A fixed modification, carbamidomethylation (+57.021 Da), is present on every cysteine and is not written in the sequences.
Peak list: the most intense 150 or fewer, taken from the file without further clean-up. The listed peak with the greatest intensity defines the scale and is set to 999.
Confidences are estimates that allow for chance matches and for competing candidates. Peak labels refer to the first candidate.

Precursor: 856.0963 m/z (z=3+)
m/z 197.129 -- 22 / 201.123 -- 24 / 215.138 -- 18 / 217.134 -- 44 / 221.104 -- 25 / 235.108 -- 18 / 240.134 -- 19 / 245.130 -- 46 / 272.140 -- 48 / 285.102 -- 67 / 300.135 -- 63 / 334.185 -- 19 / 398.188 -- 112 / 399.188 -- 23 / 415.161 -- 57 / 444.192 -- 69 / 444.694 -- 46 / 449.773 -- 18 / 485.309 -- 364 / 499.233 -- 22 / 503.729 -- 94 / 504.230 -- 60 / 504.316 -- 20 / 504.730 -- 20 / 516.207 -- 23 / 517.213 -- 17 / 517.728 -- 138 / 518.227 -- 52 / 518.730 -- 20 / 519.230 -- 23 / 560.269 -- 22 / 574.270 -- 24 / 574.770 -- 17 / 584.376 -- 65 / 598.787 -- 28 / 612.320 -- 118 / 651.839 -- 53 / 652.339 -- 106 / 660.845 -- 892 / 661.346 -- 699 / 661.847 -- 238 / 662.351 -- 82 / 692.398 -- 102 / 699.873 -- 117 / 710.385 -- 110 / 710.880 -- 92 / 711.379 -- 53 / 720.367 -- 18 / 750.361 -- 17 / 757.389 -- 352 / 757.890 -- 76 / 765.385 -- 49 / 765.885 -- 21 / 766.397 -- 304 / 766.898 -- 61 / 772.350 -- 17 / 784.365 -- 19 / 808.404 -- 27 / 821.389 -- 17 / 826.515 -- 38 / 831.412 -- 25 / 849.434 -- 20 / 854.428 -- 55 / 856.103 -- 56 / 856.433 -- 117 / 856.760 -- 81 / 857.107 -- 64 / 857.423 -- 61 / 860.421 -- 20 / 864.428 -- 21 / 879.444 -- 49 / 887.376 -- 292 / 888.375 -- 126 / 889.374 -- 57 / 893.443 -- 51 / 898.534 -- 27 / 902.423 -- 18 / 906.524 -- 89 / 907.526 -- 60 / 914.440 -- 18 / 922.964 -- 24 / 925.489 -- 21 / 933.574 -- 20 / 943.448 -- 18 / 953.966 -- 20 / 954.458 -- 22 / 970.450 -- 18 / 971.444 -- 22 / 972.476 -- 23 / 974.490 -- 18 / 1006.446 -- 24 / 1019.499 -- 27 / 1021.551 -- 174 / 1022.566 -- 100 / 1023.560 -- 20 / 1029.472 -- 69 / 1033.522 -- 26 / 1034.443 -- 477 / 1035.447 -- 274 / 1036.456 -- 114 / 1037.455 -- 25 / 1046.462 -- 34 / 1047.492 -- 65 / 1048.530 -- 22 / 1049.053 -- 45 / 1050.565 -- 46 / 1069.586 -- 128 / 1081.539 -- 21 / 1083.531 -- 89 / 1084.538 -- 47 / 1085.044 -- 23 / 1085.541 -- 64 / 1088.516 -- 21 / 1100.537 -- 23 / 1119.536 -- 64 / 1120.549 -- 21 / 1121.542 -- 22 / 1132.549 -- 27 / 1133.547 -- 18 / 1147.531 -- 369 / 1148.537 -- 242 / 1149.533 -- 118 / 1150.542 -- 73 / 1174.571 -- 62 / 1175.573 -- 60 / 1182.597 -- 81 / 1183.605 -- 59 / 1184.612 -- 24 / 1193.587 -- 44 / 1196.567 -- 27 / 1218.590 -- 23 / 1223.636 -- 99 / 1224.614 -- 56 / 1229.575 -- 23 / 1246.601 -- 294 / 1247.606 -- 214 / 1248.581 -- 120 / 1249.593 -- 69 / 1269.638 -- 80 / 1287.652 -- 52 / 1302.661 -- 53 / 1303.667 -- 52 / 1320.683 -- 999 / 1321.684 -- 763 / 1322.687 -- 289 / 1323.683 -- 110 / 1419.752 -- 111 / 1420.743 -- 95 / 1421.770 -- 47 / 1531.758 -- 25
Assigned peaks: y11 = 1320.683, y11++ = 660.845, y11 iso1 = 1321.684, y11++ iso1 = 661.346, b8 = 1034.443, b9 = 1147.531, b10 = 1246.601, b7 = 887.376, y11 iso2 = 1322.687, b8 iso1 = 1035.447, b9 iso1 = 1148.537, y11++ iso2 = 661.847, b10 iso1 = 1247.606, y9 = 1021.551, b8++ = 517.728, b7 iso1 = 888.375, b5 = 612.320, b9 iso2 = 1149.533, precursor+++ iso1 = 856.433, b8 iso2 = 1036.456, b3 = 398.188, y12 = 1419.752, y11 iso3 = 1323.683, y12++ = 710.385, y11-NH3++ = 652.339, y6 = 692.398, y10 = 1223.636, y12 iso1 = 1420.743, b9-CH4SO = 1083.531, y8 = 906.524, y11++ iso3 = 662.351, b10-CH4SO = 1182.597, precursor+++ iso2 = 856.760, b9 iso3 = 1150.542, b7++ = 444.192, b2 = 285.102, a9 = 1119.536, int. PW[Oxidation] = 300.135, y8 iso1 = 907.526, b10-CH4SO iso1 = 1183.605, b7 iso2 = 889.374, int. PW[Oxidation]D = 415.161, precursor+++ = 856.103, y11-H2O++ = 651.839, y11-H2O = 1302.661, b8++ iso1 = 518.227, y11-H2O iso1 = 1303.667, int. PW[Oxidation]-CO = 272.140, b9-CH4SO iso1 = 1084.538, b7++ iso1 = 444.694, b2-CH4SO = 221.104, b8 iso3 = 1037.455, b9++ = 574.270, b10-CH4SO iso2 = 1184.612, int. LS = 201.123, a8 = 1006.446, b8++ iso3 = 519.230, b3 iso1 = 399.188, int. PW[Oxidation]DT = 516.207, b4 = 499.233, int. VP = 197.129, a9 iso1 = 1120.549, y4 = 504.316, b8++ iso2 = 518.730, b8-CH4SO = 970.450, int. IT = 215.138, b6 = 772.350, b9++ iso1 = 574.770
Best candidate: M[Oxidation]HITLCDFIVPW[Oxidation]DTLSTTQKK - fairly confident, 90%
PTMs: oxidation on M1 and oxidation on W12; Calculated mass: 2565.2607 Da; Backbone bonds with an ion: 14 of 20; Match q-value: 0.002; Species: Homo sapiens

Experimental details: In terms of species, the sample is from Homo sapiens. Experimental condition: health: colorectal cancer. The protease here was trypsin. The spectra come from Q Exactive, and fragmentation was by HCD.